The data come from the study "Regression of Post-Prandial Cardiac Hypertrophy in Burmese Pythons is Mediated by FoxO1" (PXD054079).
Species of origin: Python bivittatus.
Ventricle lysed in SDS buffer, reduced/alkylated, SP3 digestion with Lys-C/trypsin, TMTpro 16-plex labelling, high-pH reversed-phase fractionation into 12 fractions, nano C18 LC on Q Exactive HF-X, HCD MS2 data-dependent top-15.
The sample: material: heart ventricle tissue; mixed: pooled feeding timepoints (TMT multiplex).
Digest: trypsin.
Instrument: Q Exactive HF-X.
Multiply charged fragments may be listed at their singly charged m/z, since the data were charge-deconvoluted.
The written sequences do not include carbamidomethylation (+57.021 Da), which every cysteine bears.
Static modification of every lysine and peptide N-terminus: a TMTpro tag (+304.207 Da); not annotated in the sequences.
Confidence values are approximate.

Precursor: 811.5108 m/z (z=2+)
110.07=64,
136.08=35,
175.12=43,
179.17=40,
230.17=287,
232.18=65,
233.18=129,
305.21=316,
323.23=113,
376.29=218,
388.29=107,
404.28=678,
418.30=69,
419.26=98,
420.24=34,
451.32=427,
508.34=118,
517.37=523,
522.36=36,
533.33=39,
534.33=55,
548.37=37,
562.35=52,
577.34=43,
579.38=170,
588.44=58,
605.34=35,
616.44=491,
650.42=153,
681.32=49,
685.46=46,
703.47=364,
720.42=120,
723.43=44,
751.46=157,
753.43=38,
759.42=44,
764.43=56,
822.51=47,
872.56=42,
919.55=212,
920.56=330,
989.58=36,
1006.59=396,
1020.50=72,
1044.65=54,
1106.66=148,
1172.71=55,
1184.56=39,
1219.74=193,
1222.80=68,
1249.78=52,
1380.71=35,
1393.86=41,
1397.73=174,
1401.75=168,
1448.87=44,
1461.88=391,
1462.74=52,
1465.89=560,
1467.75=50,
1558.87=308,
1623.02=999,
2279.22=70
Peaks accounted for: 451.32 is y1 | 579.38 is y2 | 650.42 is y3 | 751.46 is y4 | 822.51 is y5 | 919.55 is y6 | 1006.59 is y7 | 404.28 is b1 | 517.37 is b2 | 616.44 is b3 | 703.47 is b4 | 562.35 is y2-NH3 | 685.46 is b4-H2O | 376.29 is a1 | 588.44 is a3 | 305.21 is tag ion
Peptide candidates:
1) VLVSPATAQK (confident, 99%)
Mods: only the fixed ones; Formula: C61[13C]14H130N14[15N]4O20; Explained intensity: 43%; Backbone bonds with an ion: 9 of 9; Precursor neutral mass: 1621.007 Da; Order taken from the database: none